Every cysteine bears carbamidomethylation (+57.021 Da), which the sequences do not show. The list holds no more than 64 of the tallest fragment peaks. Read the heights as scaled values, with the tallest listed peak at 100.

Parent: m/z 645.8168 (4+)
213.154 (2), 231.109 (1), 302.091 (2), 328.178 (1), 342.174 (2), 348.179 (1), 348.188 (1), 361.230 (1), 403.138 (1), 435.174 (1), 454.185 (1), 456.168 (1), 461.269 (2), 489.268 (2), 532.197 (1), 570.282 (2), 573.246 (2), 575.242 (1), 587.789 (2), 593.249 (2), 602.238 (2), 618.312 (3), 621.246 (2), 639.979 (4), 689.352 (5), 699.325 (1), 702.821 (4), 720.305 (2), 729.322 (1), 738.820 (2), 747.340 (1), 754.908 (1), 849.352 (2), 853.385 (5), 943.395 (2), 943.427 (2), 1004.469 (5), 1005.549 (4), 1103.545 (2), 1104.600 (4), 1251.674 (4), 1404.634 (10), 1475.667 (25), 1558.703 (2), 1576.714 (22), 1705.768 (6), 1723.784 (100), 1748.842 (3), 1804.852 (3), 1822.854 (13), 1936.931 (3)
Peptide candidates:
* NNLEVEDEEGSLFVGVDTIHVHK (prob. 90%)
Mods: none
Formula: C112H174N30O40
Monoisotopic mass: 2579.2504 Da
Precursor error: -4.7 ppm
Share of listed intensity explained: 6%
Bond coverage: 7 of 22
From protein: Chymotrypsin-C (CTRC, Q99895)
Species: Homo sapiens
Fragment annotation:
342.17: b3+
454.19: b4-NH3+
570.28: b5+
699.33: b6+
754.91: y14++
943.40: b8+
1104.60: y10+
1251.67: y11+
Likely also present: IVFTADDAVEWAERGEK/3 at m/z 645.98, with b4+ 461.27, y5+ 618.31, y6+ 689.35, y8+ 1004.47, y9+ 1103.55, y12+ 1404.63, y13+ 1475.67, y14+ 1576.71, y15+ 1723.78, y16+ 1822.85

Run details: The sample was digested using trypsin.